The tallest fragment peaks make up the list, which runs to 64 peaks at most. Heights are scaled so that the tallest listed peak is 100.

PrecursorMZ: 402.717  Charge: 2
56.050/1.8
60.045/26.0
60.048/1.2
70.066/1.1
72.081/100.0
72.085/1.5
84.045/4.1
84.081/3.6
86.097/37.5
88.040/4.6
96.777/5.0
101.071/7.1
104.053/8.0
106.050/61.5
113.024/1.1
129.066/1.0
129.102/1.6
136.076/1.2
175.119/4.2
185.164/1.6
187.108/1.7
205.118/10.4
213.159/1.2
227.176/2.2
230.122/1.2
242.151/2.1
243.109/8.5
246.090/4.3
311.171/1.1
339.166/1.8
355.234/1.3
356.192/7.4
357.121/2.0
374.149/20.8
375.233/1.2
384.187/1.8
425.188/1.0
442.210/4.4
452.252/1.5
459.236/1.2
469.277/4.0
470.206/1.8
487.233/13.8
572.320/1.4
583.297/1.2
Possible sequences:
* MNQLLVS (prob. 0.98)
Modified residues: none
Chemical formula: C34H61N9O11S
Monoisotopic mass: 803.4211 Da
Explained intensity: 89%
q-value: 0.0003
Precursor neutral mass: 803.419 Da
Peaks accounted for: 60.045 = immonium S; 72.081 = immonium V; 84.045 = immonium Q-NH3; 86.097 = immonium L/I; 88.040 = y1-H2O; 101.071 = immonium Q; 104.053 = immonium M; 106.050 = y1; 185.164 = internal LV-CO; 187.108 = y2-H2O; 205.118 = y2; 213.159 = internal LV; 227.176 = internal LL; 242.151 = internal QL; 243.109 = internal NQ; 246.090 = b2; 355.234 = internal QLL; 356.192 = internal NQL; 357.121 = b3-NH3; 374.149 = b3; 459.236 = a4; 469.277 = internal NQLL; 470.206 = b4-NH3; 487.233 = b4

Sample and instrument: Species listed for the study: Escherichia coli and Bacillus subtilis subsp. subtilis 6051-HGW. Proteins were proteolysed with trypsin. The instrument was Q Exactive Plus, and the fragmentation method was HCD.